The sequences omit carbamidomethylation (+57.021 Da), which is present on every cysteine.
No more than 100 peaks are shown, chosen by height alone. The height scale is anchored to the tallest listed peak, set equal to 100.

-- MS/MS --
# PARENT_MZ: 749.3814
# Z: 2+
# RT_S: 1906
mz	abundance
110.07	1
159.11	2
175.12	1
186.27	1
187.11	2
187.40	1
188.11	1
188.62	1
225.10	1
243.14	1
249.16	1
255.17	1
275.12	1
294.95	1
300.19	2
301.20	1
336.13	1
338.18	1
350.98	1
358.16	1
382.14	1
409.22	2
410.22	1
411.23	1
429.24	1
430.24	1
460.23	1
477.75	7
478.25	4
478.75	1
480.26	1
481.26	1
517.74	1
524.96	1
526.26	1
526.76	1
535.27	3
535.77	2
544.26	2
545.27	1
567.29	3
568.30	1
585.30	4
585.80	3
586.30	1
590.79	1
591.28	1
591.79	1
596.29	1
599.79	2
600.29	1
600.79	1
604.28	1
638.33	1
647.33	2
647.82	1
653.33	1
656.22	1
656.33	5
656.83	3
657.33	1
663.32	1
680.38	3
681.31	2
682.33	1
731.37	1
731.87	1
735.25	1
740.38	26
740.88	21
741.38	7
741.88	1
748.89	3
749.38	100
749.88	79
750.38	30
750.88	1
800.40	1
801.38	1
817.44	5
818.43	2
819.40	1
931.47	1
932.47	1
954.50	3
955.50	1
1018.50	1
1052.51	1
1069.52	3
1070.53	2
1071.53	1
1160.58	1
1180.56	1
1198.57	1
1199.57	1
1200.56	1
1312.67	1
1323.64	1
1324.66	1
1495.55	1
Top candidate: SVLEN[Deamidated]HHLSAAYR (prob. 99%)
Theoretical neutral mass: 1496.7372 Da | Precursor mass error: +7.4 ppm | Explained intensity: 93% | Order not fixed by the main ion series: S1-V2
Peak labels:
m/z 175.12: y1
m/z 338.18: y2
m/z 409.22: y3
m/z 480.26: y4
m/z 567.29: y5
m/z 680.38: y6
m/z 817.44: y7
m/z 954.50: y8
m/z 477.75: y8²⁺
m/z 1069.52: y9
m/z 535.27: y9²⁺
m/z 1198.57: y10
m/z 599.79: y10²⁺
m/z 656.33: y11²⁺
m/z 187.11: b2
m/z 300.19: b3
m/z 429.24: b4
m/z 544.26: b5
m/z 931.47: b8
m/z 1018.50: b9
m/z 1160.58: b11
m/z 1323.64: b12
m/z 1180.56: y10-H2O
m/z 590.79: y10-H2O²⁺
m/z 647.33: y11-H2O²⁺
m/z 526.26: b5-H2O
m/z 663.32: b6-H2O
m/z 159.11: a2
m/z 740.38: parent-H2O²⁺
m/z 749.38: parent²⁺
m/z 243.14: LE internal
m/z 275.12: HH internal
m/z 358.16: LEN[Deamidated] internal
m/z 382.14: EN[Deamidated]H internal
m/z 110.07: H immonium
m/z 188.11: b2 isotope
m/z 301.20: b3 isotope
m/z 410.22: y3 isotope
m/z 478.25: y8²⁺ isotope
m/z 478.75: y8²⁺ 2nd isotope
m/z 481.26: y4 isotope
m/z 535.77: y9²⁺ isotope
m/z 545.27: b5 isotope
m/z 568.30: y5 isotope
m/z 591.28: y10-H2O²⁺ isotope
m/z 591.79: y10-H2O²⁺ 2nd isotope
m/z 600.29: y10²⁺ isotope
m/z 600.79: y10²⁺ 2nd isotope
m/z 647.82: y11-H2O²⁺ isotope
m/z 656.83: y11²⁺ isotope
m/z 657.33: y11²⁺ 2nd isotope
m/z 740.88: parent-H2O²⁺ isotope
m/z 741.38: parent-H2O²⁺ 2nd isotope
m/z 741.88: parent-H2O²⁺ 3rd isotope
m/z 749.88: parent²⁺ isotope
m/z 750.38: parent²⁺ 2nd isotope
m/z 932.47: b8 isotope
m/z 955.50: y8 isotope
m/z 1070.53: y9 isotope
m/z 1071.53: y9 2nd isotope
m/z 1199.57: y10 isotope
m/z 1200.56: y10 2nd isotope

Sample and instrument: The sample was obtained from Homo sapiens. Proteolysis was carried out with trypsin. The spectra were recorded with HCD fragmentation.